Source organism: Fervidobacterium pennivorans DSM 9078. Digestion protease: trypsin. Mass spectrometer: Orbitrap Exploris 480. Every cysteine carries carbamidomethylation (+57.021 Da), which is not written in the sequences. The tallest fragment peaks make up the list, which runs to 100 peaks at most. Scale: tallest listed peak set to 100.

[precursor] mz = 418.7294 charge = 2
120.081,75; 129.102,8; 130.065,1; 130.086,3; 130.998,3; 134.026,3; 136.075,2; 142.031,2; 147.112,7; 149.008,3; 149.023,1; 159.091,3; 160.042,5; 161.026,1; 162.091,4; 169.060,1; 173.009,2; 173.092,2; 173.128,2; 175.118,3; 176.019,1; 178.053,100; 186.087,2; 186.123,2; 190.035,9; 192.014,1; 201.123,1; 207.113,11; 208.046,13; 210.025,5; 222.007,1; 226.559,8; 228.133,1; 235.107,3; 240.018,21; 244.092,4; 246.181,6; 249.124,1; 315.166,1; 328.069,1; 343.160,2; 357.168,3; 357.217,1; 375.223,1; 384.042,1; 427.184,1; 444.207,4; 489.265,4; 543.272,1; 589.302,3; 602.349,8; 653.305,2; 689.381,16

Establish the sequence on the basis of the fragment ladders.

Precursor m/z 418.7294, charge 2+, neutral mass 835.444 Da.

y ladder (C-terminus first), start = water + proton (19.018):
y1 147.112: +128.094 = K
y2 246.181: +99.069 = V
y3 375.223: +129.042 = E
y4 489.265: +114.042 = N
y5 602.349: +113.084 = L/I
y6 689.381: +87.032 = S
Whole peptide (MH+) minus the last y ion: 147.07 = F

Sequence matched: FSLNEVK (theoretical mass 835.444 Da). These steps cannot tell L from I.

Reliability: 99%
Peak identities: 120.081 imm. F; 129.102 y1-H2O+; 130.086 y1-NH3+; 147.112 y1+; 207.113 a2+; 235.107 b2+; 246.181 y2+; 315.166 SLN internal; 343.160 NEV internal; 375.223 y3+; 444.207 SLNE internal; 489.265 y4+; 602.349 y5+; 689.381 y6+